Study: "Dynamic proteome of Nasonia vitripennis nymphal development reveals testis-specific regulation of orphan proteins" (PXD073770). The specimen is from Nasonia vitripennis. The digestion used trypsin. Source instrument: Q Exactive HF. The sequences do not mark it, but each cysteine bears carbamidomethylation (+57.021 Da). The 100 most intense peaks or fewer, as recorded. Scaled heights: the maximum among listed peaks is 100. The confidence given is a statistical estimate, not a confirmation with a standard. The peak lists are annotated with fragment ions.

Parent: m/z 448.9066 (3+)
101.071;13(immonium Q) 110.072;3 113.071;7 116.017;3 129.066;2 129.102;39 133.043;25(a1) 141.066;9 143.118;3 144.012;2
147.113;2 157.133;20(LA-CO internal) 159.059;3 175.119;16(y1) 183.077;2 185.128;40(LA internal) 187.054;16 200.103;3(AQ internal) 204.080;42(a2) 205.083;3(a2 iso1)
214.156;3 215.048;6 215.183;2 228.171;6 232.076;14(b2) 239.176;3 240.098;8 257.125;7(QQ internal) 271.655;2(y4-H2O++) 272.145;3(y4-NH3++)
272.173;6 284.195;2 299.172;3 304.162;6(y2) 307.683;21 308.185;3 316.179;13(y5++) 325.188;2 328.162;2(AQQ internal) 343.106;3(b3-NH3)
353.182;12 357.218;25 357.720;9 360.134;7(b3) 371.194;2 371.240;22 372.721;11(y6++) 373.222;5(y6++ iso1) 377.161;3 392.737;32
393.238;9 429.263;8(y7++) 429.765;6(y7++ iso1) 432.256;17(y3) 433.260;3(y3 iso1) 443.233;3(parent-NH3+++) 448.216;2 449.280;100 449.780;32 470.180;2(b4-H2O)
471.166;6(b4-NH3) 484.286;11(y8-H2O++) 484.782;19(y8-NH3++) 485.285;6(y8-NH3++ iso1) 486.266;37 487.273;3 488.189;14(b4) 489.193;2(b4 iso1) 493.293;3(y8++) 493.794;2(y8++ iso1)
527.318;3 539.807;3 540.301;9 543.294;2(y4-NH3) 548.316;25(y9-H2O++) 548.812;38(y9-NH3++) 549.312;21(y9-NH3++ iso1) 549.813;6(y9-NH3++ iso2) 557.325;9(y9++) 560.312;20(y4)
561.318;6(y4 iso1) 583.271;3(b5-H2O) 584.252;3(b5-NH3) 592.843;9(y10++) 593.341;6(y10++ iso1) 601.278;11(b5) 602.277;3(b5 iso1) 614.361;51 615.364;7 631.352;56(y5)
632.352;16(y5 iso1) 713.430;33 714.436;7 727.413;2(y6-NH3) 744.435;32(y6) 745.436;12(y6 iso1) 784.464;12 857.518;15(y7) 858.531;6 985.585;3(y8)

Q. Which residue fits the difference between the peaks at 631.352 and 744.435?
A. The residue matching the gap of 113.083 is leucine or isoleucine (L/I), residue mass 113.084.

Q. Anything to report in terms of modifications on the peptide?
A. No, none.

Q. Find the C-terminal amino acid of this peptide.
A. R (arginine).

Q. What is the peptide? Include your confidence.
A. CAQQLLAQKER (confidence 0.99)

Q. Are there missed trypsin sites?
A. 1 skipped, after K9.

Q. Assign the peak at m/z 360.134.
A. Ion: b3. m/z: 360.134. Corresponds to the first 3 residues (CAQ), charge 1+.

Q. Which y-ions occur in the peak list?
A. y1, y2, y3, y4, y5, y6, y7, y8, y9 and y10.

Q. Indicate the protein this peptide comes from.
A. Uncharacterized protein (A0A7M7Q3P4), residues 405 to 415.